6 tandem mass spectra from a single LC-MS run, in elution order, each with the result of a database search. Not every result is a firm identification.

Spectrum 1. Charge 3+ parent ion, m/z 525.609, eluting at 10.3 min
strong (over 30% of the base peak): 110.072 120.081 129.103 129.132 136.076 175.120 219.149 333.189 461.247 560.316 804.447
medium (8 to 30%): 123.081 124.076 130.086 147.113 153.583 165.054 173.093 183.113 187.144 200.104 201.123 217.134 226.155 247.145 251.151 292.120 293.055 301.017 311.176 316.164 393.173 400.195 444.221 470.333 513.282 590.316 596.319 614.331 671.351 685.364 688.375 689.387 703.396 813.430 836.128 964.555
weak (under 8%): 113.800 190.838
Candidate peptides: unidentified

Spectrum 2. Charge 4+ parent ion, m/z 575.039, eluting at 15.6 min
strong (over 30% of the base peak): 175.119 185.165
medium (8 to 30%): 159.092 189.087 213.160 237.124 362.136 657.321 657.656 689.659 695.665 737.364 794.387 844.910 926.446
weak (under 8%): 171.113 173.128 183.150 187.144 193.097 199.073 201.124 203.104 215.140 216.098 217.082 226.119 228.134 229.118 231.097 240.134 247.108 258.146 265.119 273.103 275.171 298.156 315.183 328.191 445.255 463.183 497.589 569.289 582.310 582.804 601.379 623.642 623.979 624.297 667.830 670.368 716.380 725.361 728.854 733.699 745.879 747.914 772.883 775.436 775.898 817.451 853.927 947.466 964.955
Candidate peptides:
* VIDTYTNPTERNYREQAAR | highly likely, 85%
Calculated mass: 2296.1196 Da
Protein match: Tetratricopeptide repeat protein (NITMOv2_3816, A0A0K2GGZ1)
Labelled peaks: 175.119 y1, 185.165 a2, 189.087 int. DT-CO, 199.073 int. DT-H2O, 201.124 int. ID-CO, 203.104 int. TE-CO, 213.160 b2, 216.098 int. TN, 217.082 int. DT, 229.118 int. ID, 231.097 int. TE, 237.124 int. TY-CO, 247.108 int. TY-H2O, 265.119 int. TY, 328.191 b3, 445.255 y4, 497.589 y12+++, 569.289 y14+++, 582.310 y9++, 623.642 y15+++, 623.979 y15+++ isotope, 657.321 y16+++, 657.656 y16+++ isotope, 695.665 y17+++, 737.364 y12-NH3++, 745.879 y12++, 794.387 y13-NH3++, 844.910 y14-NH3++, 853.927 b14-NH3++, 926.446 y15-NH3++

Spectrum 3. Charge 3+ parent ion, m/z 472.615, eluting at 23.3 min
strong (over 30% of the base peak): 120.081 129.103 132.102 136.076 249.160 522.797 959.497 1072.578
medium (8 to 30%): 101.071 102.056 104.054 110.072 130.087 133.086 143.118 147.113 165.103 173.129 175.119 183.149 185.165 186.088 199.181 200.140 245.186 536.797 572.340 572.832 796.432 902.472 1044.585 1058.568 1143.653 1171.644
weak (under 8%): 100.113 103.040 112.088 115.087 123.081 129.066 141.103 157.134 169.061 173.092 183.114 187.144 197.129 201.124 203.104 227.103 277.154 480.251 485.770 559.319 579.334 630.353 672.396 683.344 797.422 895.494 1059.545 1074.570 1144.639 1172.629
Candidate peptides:
* ANSNLAILRLMAK via the M+1 peak | less likely, 35%
* RNLYSLARAVPR | less likely, 15%
Different peptides fit this precursor.
Labelled peaks, assuming the first: 104.054 Imm-M, 112.088 Imm-R-NH3, 129.103 y1-H2O, 130.087 y1-NH3, 147.113 y1, 169.061 b2-NH3, 186.088 b2, 200.140 y2-H2O, 201.124 y2-NH3, 672.396 y12++

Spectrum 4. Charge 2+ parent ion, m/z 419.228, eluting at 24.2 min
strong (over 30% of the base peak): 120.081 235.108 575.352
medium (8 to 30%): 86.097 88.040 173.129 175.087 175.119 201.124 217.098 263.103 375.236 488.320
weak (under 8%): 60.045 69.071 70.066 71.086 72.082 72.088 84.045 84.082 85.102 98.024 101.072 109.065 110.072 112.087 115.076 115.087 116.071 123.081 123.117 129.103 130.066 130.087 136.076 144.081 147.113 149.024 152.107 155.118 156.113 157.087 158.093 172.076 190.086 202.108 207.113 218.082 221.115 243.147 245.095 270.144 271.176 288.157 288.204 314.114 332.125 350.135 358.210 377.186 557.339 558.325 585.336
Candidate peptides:
* DFSISIR | more likely than not, 80%
Labelled peaks: 60.045 Imm-S, 86.097 Imm-L/I, 88.040 a1, 112.087 Imm-R-NH3, 120.081 Imm-F, 158.093 y1-NH3, 173.129 int. SI-CO, 175.119 y1, 201.124 int. SI, 235.108 a2, 245.095 b2-H2O, 263.103 b2, 270.144 int. SIS-H2O, 271.176 y2-NH3, 288.157 int. SIS, 288.204 y2, 332.125 b3-H2O, 350.135 b3, 358.210 y3-NH3, 375.236 y3, 488.320 y4, 557.339 y5-H2O, 558.325 y5-NH3, 575.352 y5

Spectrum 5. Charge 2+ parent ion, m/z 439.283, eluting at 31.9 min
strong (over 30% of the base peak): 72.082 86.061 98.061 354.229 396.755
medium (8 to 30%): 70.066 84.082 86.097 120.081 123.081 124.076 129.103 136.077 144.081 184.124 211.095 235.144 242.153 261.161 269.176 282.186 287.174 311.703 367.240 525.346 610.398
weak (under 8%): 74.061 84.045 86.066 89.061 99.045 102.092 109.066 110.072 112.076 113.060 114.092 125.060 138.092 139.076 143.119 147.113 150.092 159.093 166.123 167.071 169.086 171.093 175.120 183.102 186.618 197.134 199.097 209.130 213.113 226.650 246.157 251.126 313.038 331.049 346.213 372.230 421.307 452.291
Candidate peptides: unknown

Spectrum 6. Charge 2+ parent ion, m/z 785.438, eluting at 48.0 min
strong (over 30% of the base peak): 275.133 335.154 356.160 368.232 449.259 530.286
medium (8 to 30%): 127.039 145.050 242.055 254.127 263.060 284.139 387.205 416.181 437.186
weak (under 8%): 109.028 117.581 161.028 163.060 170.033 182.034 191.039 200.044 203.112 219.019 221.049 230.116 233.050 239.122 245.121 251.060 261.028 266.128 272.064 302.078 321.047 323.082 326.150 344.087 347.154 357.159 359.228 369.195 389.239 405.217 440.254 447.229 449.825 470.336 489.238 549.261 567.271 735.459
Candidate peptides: not identified

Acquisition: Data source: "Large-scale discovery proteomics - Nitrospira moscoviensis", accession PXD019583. Sample organism: Nitrospira moscoviensis. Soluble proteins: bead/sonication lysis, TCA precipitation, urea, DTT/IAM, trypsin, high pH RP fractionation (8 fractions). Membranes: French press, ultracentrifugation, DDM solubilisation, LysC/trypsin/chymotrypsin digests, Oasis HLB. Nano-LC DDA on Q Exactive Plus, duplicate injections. Experimental condition: strain: M-1; genome: NZ_CP011801.1; material: cells; medium: NOB mineral salts medium with nitrite; setting: membrane bioreactor, steady state; extract: membrane protein fraction (DDM solubilised). Proteins were proteolysed with trypsin.